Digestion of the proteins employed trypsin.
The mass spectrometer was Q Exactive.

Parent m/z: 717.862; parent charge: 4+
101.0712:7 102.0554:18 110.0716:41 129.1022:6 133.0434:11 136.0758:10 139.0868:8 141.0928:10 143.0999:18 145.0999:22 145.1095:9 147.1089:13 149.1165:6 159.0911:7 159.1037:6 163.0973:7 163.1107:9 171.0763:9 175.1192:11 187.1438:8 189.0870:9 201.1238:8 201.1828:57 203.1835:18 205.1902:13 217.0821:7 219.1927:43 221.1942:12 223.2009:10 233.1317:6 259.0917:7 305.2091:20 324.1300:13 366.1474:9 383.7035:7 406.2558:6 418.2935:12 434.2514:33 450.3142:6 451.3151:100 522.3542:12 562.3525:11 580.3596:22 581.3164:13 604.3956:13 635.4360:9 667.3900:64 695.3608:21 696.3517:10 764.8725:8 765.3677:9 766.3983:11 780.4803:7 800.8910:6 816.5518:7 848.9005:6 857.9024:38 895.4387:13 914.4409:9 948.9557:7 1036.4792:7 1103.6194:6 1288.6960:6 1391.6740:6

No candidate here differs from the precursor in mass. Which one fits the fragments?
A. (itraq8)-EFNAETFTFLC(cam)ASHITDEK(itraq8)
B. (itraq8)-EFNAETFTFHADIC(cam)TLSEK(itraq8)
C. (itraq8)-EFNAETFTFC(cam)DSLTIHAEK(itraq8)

Choice B, (itraq8)-EFNAETFTFHADIC(cam)TLSEK(itraq8). Totals of matched b and y ions: 8 for A, 13 for B and 8 for C.

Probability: 0.99
Assigned peaks: 451.32 -> y1, 580.36 -> y2, 667.39 -> y3, 780.48 -> y4, 434.25 -> b1, 581.32 -> b2, 695.36 -> b3, 766.40 -> b4, 895.44 -> b5, 1391.67 -> b9, 764.87 -> b10^2+, 857.90 -> b12^2+, 914.44 -> b13^2+, 562.35 -> y2-H2O, 848.90 -> b12-H2O^2+, 1036.48 -> b15-NH3^2+, 406.26 -> a1, 189.09 -> internal-SE-CO, 201.12 -> internal-LS, 217.08 -> internal-SE, 324.13 -> internal-HAD, 102.06 -> imm E, 110.07 -> imm H, 133.04 -> imm C(cam), 305.21 -> cleaved tag, 765.37 -> b10^2+ isotope